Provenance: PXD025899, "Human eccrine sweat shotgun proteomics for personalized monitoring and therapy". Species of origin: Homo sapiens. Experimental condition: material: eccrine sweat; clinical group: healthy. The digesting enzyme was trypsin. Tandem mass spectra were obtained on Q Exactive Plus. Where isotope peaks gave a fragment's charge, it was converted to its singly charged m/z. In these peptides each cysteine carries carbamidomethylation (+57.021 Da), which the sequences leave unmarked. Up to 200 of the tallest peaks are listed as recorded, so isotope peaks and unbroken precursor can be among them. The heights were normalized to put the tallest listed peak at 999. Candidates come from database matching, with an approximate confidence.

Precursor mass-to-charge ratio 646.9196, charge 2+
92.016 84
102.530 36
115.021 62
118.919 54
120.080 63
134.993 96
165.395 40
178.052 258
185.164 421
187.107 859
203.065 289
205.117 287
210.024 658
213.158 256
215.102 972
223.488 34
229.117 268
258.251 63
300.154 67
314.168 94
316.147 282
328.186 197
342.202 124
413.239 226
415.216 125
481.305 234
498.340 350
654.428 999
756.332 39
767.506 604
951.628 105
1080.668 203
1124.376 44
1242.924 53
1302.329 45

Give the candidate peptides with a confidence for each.
- IVEALLGVPLIR - 99%

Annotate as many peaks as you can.
185.16 → a2
213.16 → b2
229.12 → internal VE
300.15 → internal VEA
314.17 → internal EAL
342.20 → b3
413.24 → b4
481.31 → y4-17
498.34 → y4
654.43 → y6
767.51 → y7
951.63 → y9
1080.67 → y10

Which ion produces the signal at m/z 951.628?
m/z 951.628 is due to y9, that is, the last 9 residues (ALLGVPLIR), charge 1+.

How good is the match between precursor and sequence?
The calculated m/z comes out at 646.9187, for an error of +1.5 ppm.

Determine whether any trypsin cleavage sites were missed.
None were missed.